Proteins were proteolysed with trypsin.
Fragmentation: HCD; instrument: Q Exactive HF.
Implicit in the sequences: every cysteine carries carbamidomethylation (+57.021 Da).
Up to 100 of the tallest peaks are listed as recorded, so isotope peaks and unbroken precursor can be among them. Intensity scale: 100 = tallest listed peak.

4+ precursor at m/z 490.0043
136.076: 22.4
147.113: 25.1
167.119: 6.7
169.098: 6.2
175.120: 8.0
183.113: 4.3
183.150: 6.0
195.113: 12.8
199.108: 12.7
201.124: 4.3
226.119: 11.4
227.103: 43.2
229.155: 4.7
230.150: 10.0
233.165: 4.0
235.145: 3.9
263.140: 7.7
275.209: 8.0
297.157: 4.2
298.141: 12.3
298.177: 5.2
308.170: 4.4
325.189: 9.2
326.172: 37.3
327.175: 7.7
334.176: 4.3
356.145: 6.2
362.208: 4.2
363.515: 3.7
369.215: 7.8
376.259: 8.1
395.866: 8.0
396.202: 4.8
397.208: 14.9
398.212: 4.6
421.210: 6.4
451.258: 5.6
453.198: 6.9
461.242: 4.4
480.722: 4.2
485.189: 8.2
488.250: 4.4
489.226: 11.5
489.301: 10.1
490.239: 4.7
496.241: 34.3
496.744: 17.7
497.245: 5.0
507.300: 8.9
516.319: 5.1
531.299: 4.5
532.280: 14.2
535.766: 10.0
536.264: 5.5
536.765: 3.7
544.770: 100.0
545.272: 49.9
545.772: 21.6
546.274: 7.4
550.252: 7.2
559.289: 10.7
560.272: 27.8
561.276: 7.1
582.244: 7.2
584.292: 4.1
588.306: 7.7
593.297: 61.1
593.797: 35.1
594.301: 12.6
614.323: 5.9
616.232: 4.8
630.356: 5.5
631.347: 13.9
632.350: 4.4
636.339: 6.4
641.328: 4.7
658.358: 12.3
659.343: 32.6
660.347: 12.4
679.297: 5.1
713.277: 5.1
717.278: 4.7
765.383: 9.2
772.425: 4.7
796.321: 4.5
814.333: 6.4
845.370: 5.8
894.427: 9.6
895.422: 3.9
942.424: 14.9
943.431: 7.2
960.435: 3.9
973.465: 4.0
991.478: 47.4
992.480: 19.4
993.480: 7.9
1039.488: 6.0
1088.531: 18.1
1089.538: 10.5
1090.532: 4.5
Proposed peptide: APQ[Deamidated]VYVLPPPEEEMTKK
ID confidence: almost certain, 98%
Also possible: n/a
Chemical formula: C89H141N19O28S
Error: -1.7 ppm
Intensity explained: 82%
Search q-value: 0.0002
Stretches of unproven order: A1-P2
Assigned peaks: 136.076 [imm Y], 147.113 [y1], 167.119 [internal PP-CO], 169.098 [b2], 195.113 [internal PP], 199.108 [internal PQ[Deamidated]-CO], 227.103 [internal PQ[Deamidated]], 230.150 [internal TK], 235.145 [internal VY-CO], 263.140 [internal VY], 275.209 [y2], 298.141 [b3], 326.172 [internal PQ[Deamidated]V], 327.175 [internal PQ[Deamidated]V M+1], 356.145 [internal PEE], 362.208 [internal VYV], 363.515 [y9(3+)], 369.215 [a4], 376.259 [y3], 395.866 [y10(3+)], 396.202 [y10(3+) M+1], 397.208 [b4], 398.212 [b4 M+1], 421.210 [internal PPPE], 453.198 [internal PPEE], 485.189 [internal PEEE], 496.241 [y8(2+)], 496.744 [y8(2+) M+1], 497.245 [y8(2+) M+2], 507.300 [y4], 532.280 [a5], 535.766 [y9-H2O(2+)], 536.264 [y9-H2O(2+) M+1], 536.765 [y9-H2O(2+) M+2], 544.770 [y9(2+)], 545.272 [y9(2+) M+1], 545.772 [y9(2+) M+2], 546.274 [y9(2+) M+3], 550.252 [internal PPPEE], 560.272 [b5], 561.276 [b5 M+1], 582.244 [internal PPEEE], 584.292 [y10-H2O(2+)], 588.306 [internal PQ[Deamidated]VYV], 593.297 [y10(2+)], 593.797 [y10(2+) M+1], 594.301 [y10(2+) M+2], 616.232 [internal PEEEM], 631.347 [a6], 632.350 [a6 M+1], 636.339 [y5], 641.328 [b6-H2O], 659.343 [b6], 660.347 [b6 M+1], 679.297 [internal PPPEEE], 717.278 [internal PEEEMT], 765.383 [y6], 772.425 [b7], 894.427 [y7], 895.422 [y7 M+1], 973.465 [y8-H2O], 991.478 [y8], 992.480 [y8 M+1], 993.480 [y8 M+2], 1088.531 [y9], 1089.538 [y9 M+1], 1090.532 [y9 M+2]